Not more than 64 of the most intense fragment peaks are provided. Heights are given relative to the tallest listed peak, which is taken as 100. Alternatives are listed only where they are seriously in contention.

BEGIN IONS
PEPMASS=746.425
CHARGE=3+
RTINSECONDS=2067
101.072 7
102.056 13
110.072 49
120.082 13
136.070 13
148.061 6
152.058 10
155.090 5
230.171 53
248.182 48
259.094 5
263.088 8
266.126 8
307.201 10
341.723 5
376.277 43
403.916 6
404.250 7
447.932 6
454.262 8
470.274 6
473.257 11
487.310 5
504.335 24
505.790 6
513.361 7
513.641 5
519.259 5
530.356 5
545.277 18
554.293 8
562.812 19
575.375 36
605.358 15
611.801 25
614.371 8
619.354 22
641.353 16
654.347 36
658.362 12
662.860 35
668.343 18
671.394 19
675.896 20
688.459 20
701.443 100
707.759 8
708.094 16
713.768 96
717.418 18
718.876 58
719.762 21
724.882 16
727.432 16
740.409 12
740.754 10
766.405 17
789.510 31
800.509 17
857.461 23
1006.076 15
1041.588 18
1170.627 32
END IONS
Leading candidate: [TMT6plex]-RRAS[Phospho]QEANLLTLAQK[TMT6plex] [99%]
Modifications: a TMT 6/10/11-plex tag on the N-terminus, phosphorylation on S4 and a TMT 6/10/11-plex tag on K15 | Formula: C87[13C]8H168N27[15N]2O30P | Theoretical neutral mass: 2236.2459 Da | Matched intensity: 40% | Backbone bonds with an ion: 8 of 14 | Protein match: Mitotic deacetylase-associated SANT domain protein (MIDEAS, Q6PJG2) | Taxon: Homo sapiens | Precursor neutral mass: 2236.253 Da
Ions assigned: 376.277 y1 | 504.335 y2 | 575.375 y3 | 688.459 y4 | 789.510 y5 | 519.259 b6²⁺ | 611.801 b8²⁺ | 668.343 b9²⁺ | 724.882 b10²⁺ | 487.310 y2-NH3 | 341.723 b4-H3PO4²⁺ | 470.274 b6-H3PO4²⁺ | 505.790 b7-H3PO4²⁺ | 562.812 b8-H3PO4²⁺ | 619.354 b9-H3PO4²⁺ | 675.896 b10-H3PO4²⁺ | 766.405 b11-H2O²⁺ | 713.768 precursor-H3PO4³⁺ | 740.754 precursor-NH3³⁺ | 101.072 Q immonium | 102.056 E immonium | 230.171 tag ion

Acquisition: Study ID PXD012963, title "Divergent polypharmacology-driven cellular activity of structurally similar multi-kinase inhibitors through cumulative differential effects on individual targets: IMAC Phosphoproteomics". The sample originates from Homo sapiens. Sample conditions: strain: NCI-H1155; material: cells; health: lung cancer cell line; dose: 1 µM; time: 3 h; extract: IMAC phosphopeptide enrichment; tmt channels: DMSO vehicle, foretinib, cabozantinib (duplicates each). Digestion protease: trypsin. Instrument = Q Exactive.